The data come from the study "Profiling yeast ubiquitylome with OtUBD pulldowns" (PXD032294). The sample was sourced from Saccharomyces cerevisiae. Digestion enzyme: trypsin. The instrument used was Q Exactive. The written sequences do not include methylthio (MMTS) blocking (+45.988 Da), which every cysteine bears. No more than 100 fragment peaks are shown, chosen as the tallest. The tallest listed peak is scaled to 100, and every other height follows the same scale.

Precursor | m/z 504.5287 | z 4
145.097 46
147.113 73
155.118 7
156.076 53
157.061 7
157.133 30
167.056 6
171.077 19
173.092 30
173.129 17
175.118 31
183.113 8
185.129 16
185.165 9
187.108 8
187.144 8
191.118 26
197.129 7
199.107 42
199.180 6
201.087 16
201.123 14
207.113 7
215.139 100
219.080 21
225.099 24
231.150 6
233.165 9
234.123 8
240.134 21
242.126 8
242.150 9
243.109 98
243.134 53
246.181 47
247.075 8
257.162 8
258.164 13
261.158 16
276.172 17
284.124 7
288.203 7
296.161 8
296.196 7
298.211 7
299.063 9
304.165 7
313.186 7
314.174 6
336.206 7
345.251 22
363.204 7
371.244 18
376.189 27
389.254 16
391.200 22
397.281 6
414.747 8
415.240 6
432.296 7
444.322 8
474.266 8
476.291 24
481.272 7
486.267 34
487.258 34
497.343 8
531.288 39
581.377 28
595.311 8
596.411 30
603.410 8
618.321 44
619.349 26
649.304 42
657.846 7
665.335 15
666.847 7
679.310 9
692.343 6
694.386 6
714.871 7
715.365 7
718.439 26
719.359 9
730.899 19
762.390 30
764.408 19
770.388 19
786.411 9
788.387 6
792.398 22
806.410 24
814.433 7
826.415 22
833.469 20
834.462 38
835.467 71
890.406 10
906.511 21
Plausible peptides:
#1 LEALQKELEDQHHVVVK [confident, 99%]
Elemental formula: C89H147N25O28
Calculated monoisotopic mass: 2014.0847 Da
Interpreted peaks: 147.11 y1, 173.13 y3++, 215.14 a2, 243.13 b2, 246.18 y2, 296.16 b3-H2O, 313.19 internal ALQ, 314.17 b3, 336.21 internal HVV, 345.25 y3, 415.24 y7-NH3++, 444.32 y4, 481.27 y8++, 581.38 y5, 657.85 y11-H2O++, 666.85 y11++, 718.44 y6, 730.90 y12++, 786.41 y13-NH3++